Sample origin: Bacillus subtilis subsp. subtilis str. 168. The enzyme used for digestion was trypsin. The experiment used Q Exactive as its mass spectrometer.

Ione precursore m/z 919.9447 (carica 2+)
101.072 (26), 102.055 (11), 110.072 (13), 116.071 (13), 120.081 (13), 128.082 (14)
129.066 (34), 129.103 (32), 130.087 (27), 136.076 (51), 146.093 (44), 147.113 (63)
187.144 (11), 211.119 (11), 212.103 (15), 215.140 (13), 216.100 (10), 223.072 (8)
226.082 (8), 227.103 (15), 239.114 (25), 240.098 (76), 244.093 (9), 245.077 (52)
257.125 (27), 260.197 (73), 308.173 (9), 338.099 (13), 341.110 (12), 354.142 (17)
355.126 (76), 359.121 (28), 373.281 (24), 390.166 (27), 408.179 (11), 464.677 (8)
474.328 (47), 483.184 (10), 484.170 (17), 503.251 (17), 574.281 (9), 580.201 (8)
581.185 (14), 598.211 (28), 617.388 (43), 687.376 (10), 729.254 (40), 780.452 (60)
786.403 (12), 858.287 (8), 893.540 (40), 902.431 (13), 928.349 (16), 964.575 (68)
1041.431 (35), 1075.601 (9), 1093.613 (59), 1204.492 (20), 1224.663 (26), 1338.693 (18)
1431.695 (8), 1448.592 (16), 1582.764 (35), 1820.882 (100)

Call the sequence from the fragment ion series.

Precursor record: m/z 919.9447 | charge 2+ | neutral mass 1837.875 Da.

y series, read from the C-terminus, beginning at water plus a proton (19.018):
y1 147.113: +128.095 = K
y2 260.197: +113.084 = L/I
y3 373.281: +113.084 = L/I
y4 474.328: +101.047 = T
y5 617.388: +143.060 = E(+14.02)
y6 780.452: +163.064 = Y
y7 893.540: +113.088 = L/I
y8 964.575: +71.035 = A
y9 1093.613: +129.038 = E
y10 1224.663: +131.050 = M
y11 1338.693: +114.030 = N
y13 1582.764: +244.071 = possibly D + E, or M(+15.99) + P
Delta mass, final y ion to intact peptide (MH+): 256.12 = possibly Q + Q

The steps fix {256.12}{244.071}NMEALYE(me)TLLK, where a mass stands for residues that they leave open. Each L may be isoleucine.

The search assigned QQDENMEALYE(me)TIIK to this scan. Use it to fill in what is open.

Gap 256.12 -> QQ (256.117)
Gap 244.071 -> DE (244.070)
Its calculated mass is 1837.877 Da, and the precursor gives 1837.875.

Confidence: 0.90
Matched peaks: 147.11 (y1), 260.20 (y2), 373.28 (y3), 474.33 (y4), 617.39 (y5), 780.45 (y6), 893.54 (y7), 964.58 (y8), 1093.61 (y9), 1224.66 (y10), 1338.69 (y11), 1582.76 (y13), 257.13 (b2), 129.10 (y1-H2O), 130.09 (y1-NH3), 1075.60 (y9-H2O), 239.11 (b2-H2O), 240.10 (b2-NH3), 354.14 (b3-H2O), 355.13 (b3-NH3), 483.18 (b4-H2O), 484.17 (b4-NH3), 598.21 (b5-NH3), 729.25 (b6-NH3), 858.29 (b7-NH3), 928.35 (b8-H2O), 1041.43 (b9-H2O), 1204.49 (b10-H2O), 1448.59 (b12-H2O), 101.07 (a1), 187.14 (internal TI-CO), 215.14 (internal TI), 216.10 (internal QD-CO), 244.09 (internal QD), 245.08 (internal DE), 341.11 (internal DEN-H2O), 359.12 (internal DEN), 390.17 (internal YE(me)T-H2O), 408.18 (internal YE(me)T), 102.06 (immonium E), 136.08 (immonium Y)